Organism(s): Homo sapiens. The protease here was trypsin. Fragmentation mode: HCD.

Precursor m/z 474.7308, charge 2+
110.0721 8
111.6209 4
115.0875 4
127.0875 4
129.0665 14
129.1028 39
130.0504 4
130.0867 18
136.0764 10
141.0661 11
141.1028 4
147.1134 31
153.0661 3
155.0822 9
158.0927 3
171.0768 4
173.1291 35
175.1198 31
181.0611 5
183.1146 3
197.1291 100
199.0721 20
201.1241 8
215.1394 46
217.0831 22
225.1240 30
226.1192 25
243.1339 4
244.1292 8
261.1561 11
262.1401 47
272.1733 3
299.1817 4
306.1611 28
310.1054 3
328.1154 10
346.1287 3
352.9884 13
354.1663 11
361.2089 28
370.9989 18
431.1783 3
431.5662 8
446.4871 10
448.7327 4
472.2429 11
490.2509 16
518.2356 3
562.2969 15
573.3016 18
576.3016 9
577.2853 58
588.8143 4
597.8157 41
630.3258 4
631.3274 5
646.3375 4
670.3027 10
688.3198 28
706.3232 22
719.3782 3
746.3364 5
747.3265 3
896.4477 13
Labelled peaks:
| m/z | ion |
|---|---|
| 147.1134 | y1+ +K |
| 262.1401 | y2+ +N(deam) |
| 361.2089 | y3+ +V |
| 490.2509 | y4+ +E |
| 577.2853 | y5+ +S |
| 706.3232 | y6+ +E |
| 243.1339 | b2+ +EL |
| 129.1028 | y1-H2O+ |
| 130.0867 | y1-NH3+ |
| 244.1292 | y2-H2O+ |
| 472.2429 | y4-H2O+ |
| 688.3198 | y6-H2O+ |
| 225.1240 | b2-H2O+ |
| 354.1663 | b3-H2O+ |
| 215.1394 | a2+ |
| 431.1783 | int(SEVN(deam)) |
Suggested sequence: ELESEVN(deam)K
Reliability: secure
Alternative assignments: none
Formula: C39H65N9O18 | Calculated mass: 947.4448 Da | Matched intensity: 41% | Cleavages seen: 6 of 7 | Neutral mass: 947.447 Da | Order not fixed by the main ion series: E1-L2